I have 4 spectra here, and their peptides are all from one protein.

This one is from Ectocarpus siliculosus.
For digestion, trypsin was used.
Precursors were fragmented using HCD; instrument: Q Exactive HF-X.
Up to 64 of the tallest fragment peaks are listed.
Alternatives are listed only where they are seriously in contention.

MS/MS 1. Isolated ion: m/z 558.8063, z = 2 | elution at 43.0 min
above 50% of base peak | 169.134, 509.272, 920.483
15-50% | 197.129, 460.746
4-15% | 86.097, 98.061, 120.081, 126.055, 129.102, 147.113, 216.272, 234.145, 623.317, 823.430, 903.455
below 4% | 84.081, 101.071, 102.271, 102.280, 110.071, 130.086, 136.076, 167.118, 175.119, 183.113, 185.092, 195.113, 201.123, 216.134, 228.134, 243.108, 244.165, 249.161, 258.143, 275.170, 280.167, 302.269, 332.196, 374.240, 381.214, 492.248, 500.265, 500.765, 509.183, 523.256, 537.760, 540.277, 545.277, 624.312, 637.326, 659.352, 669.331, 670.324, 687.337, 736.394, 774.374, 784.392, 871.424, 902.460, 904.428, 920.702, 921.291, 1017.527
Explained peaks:
  147.113 y1
  234.145 y2
  509.272 y4
  623.317 y5
  823.430 y7
  920.483 y8
  460.746 y8++
  197.129 b2
  381.214 b4
  736.394 b7
  129.102 y1-H2O
  130.086 y1-NH3
  216.134 y2-H2O
  492.248 y4-NH3
  903.455 y8-NH3
  500.265 y9-H2O++
  169.134 a2
  167.118 PP-CO internal
  183.113 SI-H2O internal
  185.092 PS internal
  195.113 PP internal
  201.123 SI internal
  228.134 IN internal
  243.108 NQ internal
  540.277 PSINQ internal
  637.326 PPSINQ internal
  84.081 imm K-NH3
  86.097 imm L/I
  101.071 imm Q
  120.081 imm F
  500.765 y9-H2O++ isotope
Peptide call: VPPSINQFSK
ID confidence: secure, 99%

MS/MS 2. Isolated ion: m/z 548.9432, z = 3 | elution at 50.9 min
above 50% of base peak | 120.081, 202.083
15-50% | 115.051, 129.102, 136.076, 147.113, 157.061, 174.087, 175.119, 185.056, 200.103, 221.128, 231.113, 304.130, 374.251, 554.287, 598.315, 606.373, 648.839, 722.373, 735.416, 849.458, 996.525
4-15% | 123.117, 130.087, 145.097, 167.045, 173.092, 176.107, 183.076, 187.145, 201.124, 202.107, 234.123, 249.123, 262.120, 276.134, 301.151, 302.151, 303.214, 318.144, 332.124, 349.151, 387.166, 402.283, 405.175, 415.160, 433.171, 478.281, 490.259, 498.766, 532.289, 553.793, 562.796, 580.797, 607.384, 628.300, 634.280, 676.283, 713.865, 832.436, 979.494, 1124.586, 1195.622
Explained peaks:
  147.113 y1
  303.214 y2
  402.283 y3
  606.373 y5
  735.416 y6
  849.458 y7
  996.525 y8
  498.766 y8++
  1124.586 y9
  562.796 y9++
  1195.622 y10
  598.315 y10++
  648.839 y11++
  722.373 y12++
  202.083 b2
  349.151 b3
  129.102 y1-H2O
  130.087 y1-NH3
  832.436 y7-NH3
  979.494 y8-NH3
  490.259 y8-NH3++
  553.793 y9-H2O++
  554.287 y9-NH3++
  713.865 y12-NH3++
  185.056 b2-NH3
  332.124 b3-NH3
  433.171 b4-NH3
  174.087 a2
  145.097 TA-CO internal
  173.092 TA internal
  200.103 AQ internal
  221.128 FT-CO internal
  231.113 FT-H2O internal
  234.123 NF-CO internal
  249.123 FT internal
  262.120 NF internal
  276.134 QF internal
  301.151 TAQ internal
  120.081 imm F
Peptide call: SNFTAQFNEGFVRK
ID confidence: secure, 99%

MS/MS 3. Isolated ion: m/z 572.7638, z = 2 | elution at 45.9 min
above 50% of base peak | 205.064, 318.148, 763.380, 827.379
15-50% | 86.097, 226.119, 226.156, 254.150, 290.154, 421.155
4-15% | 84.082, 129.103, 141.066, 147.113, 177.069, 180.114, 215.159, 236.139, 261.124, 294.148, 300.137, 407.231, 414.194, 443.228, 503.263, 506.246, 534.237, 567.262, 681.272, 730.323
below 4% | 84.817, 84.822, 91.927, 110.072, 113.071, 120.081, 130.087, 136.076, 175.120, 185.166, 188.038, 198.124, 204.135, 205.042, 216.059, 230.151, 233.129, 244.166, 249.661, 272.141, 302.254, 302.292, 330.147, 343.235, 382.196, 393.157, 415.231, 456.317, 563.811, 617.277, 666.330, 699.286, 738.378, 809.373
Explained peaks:
  147.113 y1
  294.148 y2
  407.231 y3
  567.262 y4
  730.323 y5
  827.379 y6
  414.194 y6++
  205.064 b2
  318.148 b3
  129.103 y1-H2O
  130.087 y1-NH3
  230.151 y2-CH4SO
  343.235 y3-CH4SO
  503.263 y4-CH4SO
  666.330 y5-CH4SO
  763.380 y6-CH4SO
  382.196 y6-CH4SO++
  141.066 b2-CH4SO
  254.150 b3-CH4SO
  300.137 b3-H2O
  177.069 a2
  290.154 a3
  233.129 PY-CO internal
  261.124 PY internal
  421.155 PYC(+57.02) internal
  534.237 IPYC(+57.02) internal
  681.272 PYC(+57.02)IM(+15.99) internal
  84.082 imm K-NH3
  86.097 imm L/I
  136.076 imm Y
Peptide call: M(+15.99)GIPYC(+57.02)IM(+15.99)K
ID confidence: secure, 99%

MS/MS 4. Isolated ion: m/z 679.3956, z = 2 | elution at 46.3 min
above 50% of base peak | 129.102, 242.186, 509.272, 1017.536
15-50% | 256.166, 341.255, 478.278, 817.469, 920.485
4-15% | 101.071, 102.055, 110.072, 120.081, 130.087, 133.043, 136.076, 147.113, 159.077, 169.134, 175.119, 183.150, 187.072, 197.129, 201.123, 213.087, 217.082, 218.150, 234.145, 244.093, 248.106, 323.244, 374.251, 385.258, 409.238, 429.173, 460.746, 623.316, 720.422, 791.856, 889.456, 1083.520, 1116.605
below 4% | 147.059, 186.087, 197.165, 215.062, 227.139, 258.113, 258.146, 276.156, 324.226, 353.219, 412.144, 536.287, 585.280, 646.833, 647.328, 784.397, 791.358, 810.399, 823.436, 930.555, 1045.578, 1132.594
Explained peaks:
  147.113 y1
  234.145 y2
  509.272 y4
  623.316 y5
  823.436 y7
  920.485 y8
  460.746 y8++
  1017.536 y9
  1116.605 y10
  242.186 b2
  341.255 b3
  129.102 y1-H2O
  130.087 y1-NH3
  323.244 b3-H2O
  324.226 b3-NH3
  169.134 VP-CO internal
  197.129 VP internal
  201.123 SI internal
  101.071 imm Q
  120.081 imm F
Peptide call: LKVPPSINQFSK
ID confidence: secure, 99%

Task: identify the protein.
60S ribosomal protein L7a (Esi_0043_0040, D8LN40).

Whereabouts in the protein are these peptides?
LKVPPSINQFSK (66-77), VPPSINQFSK (68-77), MGIPYCIMK (169-177), SNFTAQFNEGFVRK (212-225).

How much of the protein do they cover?
They account for 35 of the protein's 256 residues (14%).